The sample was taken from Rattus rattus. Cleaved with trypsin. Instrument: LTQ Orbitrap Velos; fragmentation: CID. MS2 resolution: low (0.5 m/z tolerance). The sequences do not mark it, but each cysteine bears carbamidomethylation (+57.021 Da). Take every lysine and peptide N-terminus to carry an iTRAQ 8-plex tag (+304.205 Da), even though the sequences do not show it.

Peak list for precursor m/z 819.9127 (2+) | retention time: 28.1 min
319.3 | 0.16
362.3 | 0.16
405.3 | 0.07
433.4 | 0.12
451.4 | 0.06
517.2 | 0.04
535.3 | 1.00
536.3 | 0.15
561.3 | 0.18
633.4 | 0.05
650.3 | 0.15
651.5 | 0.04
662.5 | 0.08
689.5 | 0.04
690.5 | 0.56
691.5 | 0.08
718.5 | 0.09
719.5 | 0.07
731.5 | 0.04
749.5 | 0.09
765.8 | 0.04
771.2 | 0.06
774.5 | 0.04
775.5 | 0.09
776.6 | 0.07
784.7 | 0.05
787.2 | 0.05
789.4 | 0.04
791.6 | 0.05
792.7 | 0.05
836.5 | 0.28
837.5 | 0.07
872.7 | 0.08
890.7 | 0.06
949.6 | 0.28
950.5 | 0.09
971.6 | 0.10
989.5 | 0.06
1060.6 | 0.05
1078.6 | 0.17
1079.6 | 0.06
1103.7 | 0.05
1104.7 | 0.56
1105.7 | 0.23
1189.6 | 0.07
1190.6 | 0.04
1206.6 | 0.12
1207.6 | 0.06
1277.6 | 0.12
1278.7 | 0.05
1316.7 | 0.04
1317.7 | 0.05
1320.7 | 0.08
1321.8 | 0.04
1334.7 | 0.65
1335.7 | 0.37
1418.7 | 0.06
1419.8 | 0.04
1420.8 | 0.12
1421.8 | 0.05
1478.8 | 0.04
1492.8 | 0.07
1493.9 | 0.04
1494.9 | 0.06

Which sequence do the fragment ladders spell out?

In neutral form, the 2+ precursor at m/z 819.9127 has a mass of 1637.811 Da.

y ladder from the C-terminus, baseline water + proton = 19.018:
y ion 319.3: +300.3 = possibly H + Y, or N + W (order not shown)
y ion 535.3: +216.0 = possibly D + T, or E + S (order not shown)
y ion 650.3: +115.0 = D
y ion 749.5: +99.2 = V
y ion 836.5: +87.0 = S
y ion 949.6: +113.1 = L/I
y ion 1078.6: +129.0 = E
y ion 1206.6: +128.0 = Q
y ion 1277.6: +71.0 = A
Last y ion to whole peptide (MH+): 361.2 = G with the terminal +304.21

Stepping through the b ions from the N-terminus, beginning from a proton (1.007):
b1 362.3: +361.3 = G with the terminal +304.21
b2 433.4: +71.1 = A
b3 561.3: +127.9 = Q
b4 690.5: +129.2 = E
b6 890.7: +200.2 = possibly A + E, or L/I + S, or T + V (order not shown)
b8 1104.7: +214.0 = possibly D + V, or L/I + T (order not shown)
b10 1320.7: +216.0 = possibly D + T, or E + S (order not shown)
Difference between MH+ less water and the last b ion: 300.1 = possibly H + Y, or N + W (order not shown)

What the steps support is GAQELSVD<gap 216.0><gap 300.3>; they leave the rest open. Read L as L or I.

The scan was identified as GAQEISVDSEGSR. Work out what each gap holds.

The gap of 216.0 is SE, calculated 216.075.
The gap of 300.3 is GSR, calculated 300.155.
Peptide mass: 1637.816 Da (calculated).

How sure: secure, 99%
Annotated peaks:
y3+ 319.3
b1+ 362.3
a2+ 405.3
b2+ 433.4
y5-H2O+ 517.2
y5+ 535.3
y5+ isotope 536.3
b3+ 561.3
y6-NH3+ 633.4
y6+ 650.3
y6+ isotope 651.5
a4+ 662.5
b4+ 690.5
b4+ isotope 691.5
y7-H2O+ 731.5
y7+ 749.5
a5+ 775.5
y8+ 836.5
y8+ isotope 837.5
b6-H2O+ 872.7
b6+ 890.7
y9+ 949.6
y9+ isotope 950.5
b7-H2O+ 971.6
y10-H2O+ 1060.6
y10+ 1078.6
y10+ isotope 1079.6
b8+ 1104.7
b8+ isotope 1105.7
y11-NH3+ 1189.6
y11-NH3+ isotope 1190.6
y11+ 1206.6
y11+ isotope 1207.6
y12+ 1277.6
y12+ isotope 1278.7
b10+ 1320.7
b10+ isotope 1321.8